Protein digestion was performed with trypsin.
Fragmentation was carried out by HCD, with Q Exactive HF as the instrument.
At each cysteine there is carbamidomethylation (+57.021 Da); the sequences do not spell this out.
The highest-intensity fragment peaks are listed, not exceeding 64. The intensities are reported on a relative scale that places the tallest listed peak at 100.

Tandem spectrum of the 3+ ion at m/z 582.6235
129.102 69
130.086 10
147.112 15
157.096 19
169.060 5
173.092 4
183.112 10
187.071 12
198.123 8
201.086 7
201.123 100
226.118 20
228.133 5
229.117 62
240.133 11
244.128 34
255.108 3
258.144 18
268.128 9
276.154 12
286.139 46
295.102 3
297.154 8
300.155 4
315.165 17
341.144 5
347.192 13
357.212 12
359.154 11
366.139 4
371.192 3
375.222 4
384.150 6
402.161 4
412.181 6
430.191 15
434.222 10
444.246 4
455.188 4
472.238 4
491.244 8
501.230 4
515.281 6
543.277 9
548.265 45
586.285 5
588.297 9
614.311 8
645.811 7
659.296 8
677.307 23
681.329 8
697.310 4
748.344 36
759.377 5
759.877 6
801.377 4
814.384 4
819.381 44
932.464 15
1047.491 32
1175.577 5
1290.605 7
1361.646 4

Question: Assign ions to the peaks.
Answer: 147.112: y1 +K, 276.154: y2 +E, 347.192: y3 +A, 434.222: y4 +S, 491.244: y5 +G, 548.265: y6 +G, 677.307: y7 +E, 748.344: y8 +A, 819.381: y9 +A, 932.464: y10 +I, 1047.491: y11 +D, 1175.577: y12 +K, 588.297: y12 2+, 1290.605: y13 +D, 645.811: y13 2+, 1361.646: y14 +A, 681.329: y14 2+, 759.377: y16 2+ +GV, 229.117: b2 +VE, 286.139: b3 +G, 814.384: b8, 129.102: y1-H2O, 130.086: y1-NH3, 659.296: y7-H2O, 801.377: y9-H2O, 268.128: b3-H2O, 201.123: a2, 258.144: a3, 157.096: internal GV, 169.060: internal EG-H2O, 173.092: internal AE-CO, 187.071: internal EG, 201.086: internal AE, 228.133: internal GVA, 244.128: internal DK, 300.155: internal DIA, 315.165: internal ADK, 357.212: internal KDI, 359.154: internal DKD, 371.192: internal DIAA, 430.191: internal ADKD, 472.238: internal DKDI, 759.877: y16 2+ isotope

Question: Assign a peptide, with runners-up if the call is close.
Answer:
#1 VEGVADKDIAAEGGSAEK: 0.99

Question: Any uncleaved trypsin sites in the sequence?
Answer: 1, namely after K7.

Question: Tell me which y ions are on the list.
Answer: y1, y2, y3, y4, y5, y6, y7, y8, y9, y10, y11, y12, y13, y14 and y16.

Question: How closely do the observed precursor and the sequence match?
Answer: m/z (calc) = 582.6233; error = +0.4 ppm.